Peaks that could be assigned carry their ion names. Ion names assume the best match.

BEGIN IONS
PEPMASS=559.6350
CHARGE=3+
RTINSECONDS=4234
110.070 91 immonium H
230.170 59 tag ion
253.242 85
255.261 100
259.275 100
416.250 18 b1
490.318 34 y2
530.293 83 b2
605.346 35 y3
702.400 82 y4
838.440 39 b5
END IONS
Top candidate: [TMT6plex]-WNPPNHPDNK[TMT6plex]
Confidence: 0.99
Modifications: a TMT 6/10/11-plex tag on the N-terminus and a TMT 6/10/11-plex tag on K10 | Elemental formula: C70[13C]8H115N19[15N]2O20 | Monoisotopic mass: 1675.8836 Da | Precursor error: -0.3 ppm | Explained intensity: 61% | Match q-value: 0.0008 | Taxon: Mytilus galloprovincialis | Neutral mass: 1675.883 Da | Order taken from the database: P3-N5, N9-K10

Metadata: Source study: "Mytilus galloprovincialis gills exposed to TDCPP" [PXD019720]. Sample: Mytilus galloprovincialis. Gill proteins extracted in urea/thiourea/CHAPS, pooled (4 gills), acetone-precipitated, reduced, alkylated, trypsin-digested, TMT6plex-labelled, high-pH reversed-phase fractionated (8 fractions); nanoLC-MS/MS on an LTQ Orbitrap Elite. Conditions of this sample: run type: fraction series; material: gills; mixed conditions: control, solvent control (acetone) and TDCPP 10 µg/L at 7 and 28 days; extract: high pH reversed-phase peptide fraction; fraction: fraction 5. Digestion: trypsin. Source instrument: LTQ Orbitrap Elite.